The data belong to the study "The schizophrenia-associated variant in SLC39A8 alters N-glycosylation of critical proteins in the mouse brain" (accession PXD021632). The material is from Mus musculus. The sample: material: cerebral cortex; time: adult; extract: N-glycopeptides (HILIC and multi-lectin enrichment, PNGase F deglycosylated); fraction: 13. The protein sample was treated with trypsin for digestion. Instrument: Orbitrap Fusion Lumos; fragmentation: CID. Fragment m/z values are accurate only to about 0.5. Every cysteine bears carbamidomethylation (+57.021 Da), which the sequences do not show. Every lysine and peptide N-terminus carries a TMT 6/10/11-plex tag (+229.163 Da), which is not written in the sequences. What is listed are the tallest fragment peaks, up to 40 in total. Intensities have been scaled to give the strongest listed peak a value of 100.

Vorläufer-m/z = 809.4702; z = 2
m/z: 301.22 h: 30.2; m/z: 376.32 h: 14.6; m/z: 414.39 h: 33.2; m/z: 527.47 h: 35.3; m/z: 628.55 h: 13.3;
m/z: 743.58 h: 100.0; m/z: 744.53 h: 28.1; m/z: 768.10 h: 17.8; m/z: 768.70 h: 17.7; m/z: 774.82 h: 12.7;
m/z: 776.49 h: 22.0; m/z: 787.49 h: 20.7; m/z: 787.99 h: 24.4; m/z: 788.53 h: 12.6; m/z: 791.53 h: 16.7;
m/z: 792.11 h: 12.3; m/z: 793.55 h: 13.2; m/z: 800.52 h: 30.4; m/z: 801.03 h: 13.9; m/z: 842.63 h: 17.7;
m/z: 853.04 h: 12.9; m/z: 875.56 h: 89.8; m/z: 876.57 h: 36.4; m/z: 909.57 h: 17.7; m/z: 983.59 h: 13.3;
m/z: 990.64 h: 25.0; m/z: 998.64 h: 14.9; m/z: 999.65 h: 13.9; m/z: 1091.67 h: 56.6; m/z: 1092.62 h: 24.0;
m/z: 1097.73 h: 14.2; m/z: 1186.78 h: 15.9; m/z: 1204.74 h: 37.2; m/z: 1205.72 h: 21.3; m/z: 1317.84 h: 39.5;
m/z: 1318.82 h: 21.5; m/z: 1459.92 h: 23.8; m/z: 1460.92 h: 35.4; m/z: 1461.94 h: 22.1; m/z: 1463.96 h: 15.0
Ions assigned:
* 776.49 = y8
* 875.56 = y9 +V
* 990.64 = y10 +N(deam)
* 1091.67 = y11 +T
* 1204.74 = y12 +L
* 1317.84 = y13 +L
* 301.22 = b1 +A
* 414.39 = b2 +L
* 527.47 = b3 +L
* 628.55 = b4 +T
* 743.58 = b5 +N(deam)
* 842.63 = b6 +V
* 1186.78 = b10
* 998.64 = b8-18
* 1097.73 = b9-18
* 800.52 = precursor-18^2
* 744.53 = b5+i
* 876.57 = y9+i
* 1092.62 = y11+i
* 1205.72 = y12+i
* 1318.82 = y13+i
Possible peptides:
#1 ALLTN(deam)VSSVALGSR (0.99)
Molecular formula: C67[13C]4H125N18[15N]O23
Calculated mass: 1616.9300 Da
Explained intensity: 68%
Cleavages seen: 7 of 13
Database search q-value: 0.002